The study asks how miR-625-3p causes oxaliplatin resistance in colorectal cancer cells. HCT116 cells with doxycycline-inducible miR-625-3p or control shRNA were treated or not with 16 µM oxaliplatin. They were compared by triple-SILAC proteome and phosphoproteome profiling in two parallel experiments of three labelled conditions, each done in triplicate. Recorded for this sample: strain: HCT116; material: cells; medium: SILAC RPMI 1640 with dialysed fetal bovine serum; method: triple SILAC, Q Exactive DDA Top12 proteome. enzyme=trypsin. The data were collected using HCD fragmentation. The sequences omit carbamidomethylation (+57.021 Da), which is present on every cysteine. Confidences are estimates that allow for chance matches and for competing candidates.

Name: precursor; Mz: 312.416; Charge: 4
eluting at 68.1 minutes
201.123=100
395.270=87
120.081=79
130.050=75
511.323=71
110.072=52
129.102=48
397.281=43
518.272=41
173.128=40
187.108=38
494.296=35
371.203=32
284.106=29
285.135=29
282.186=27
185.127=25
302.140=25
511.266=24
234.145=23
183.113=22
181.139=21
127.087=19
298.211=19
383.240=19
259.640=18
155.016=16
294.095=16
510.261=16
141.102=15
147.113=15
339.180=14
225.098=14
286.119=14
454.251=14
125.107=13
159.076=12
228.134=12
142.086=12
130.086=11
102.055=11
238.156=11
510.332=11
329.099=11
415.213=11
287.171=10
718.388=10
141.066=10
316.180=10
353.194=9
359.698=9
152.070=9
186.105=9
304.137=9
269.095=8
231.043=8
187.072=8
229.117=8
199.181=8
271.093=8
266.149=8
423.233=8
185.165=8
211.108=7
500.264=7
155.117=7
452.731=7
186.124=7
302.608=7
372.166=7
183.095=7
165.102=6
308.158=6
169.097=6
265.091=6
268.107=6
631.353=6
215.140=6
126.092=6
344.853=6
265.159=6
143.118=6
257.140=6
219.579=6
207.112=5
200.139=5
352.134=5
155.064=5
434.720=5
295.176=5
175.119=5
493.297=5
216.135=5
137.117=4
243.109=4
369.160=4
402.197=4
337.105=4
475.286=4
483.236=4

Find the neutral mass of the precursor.
Subtract 1.00728 from the m/z and multiply the result by 4: 1245.635 Da.

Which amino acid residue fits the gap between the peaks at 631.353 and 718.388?
The match is serine (S): gap 87.035, residue mass 87.032.

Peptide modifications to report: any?
Negative.

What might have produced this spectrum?
  DVKGESLFHSK, probability 99%

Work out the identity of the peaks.
y(1) = 147.113; y(2) = 234.145; y(3) = 371.203; y(3)++ = 186.105; y(4) = 518.272; y(4)++ = 259.640; y(5) = 631.353; y(5)++ = 316.180; y(6) = 718.388; y(6)++ = 359.698; y(8)++ = 452.731; y(9)+++ = 344.853; y(1)-H2O = 129.102; y(1)-NH3 = 130.086; y(2)-H2O = 216.135; y(3)-H2O = 353.194; y(4)-H2O = 500.264; y(7)-H2O++ = 415.213; a(2) = 187.108; parent-NH3++++ = 308.158; internal FHS = 372.166; internal KGES = 402.197; Imm-E = 102.055; Imm-H = 110.072; Imm-F = 120.081

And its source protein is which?
Epithelial cell adhesion molecule (EPCAM, P16422), residues 219 to 229.

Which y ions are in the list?
y1, y2, y3, y4, y5, y6, y8 and y9.

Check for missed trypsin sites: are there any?
1: after K3.

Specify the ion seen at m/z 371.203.
That's y(3) at m/z 371.203, in other words the last 3 residues (HSK), charge 1+.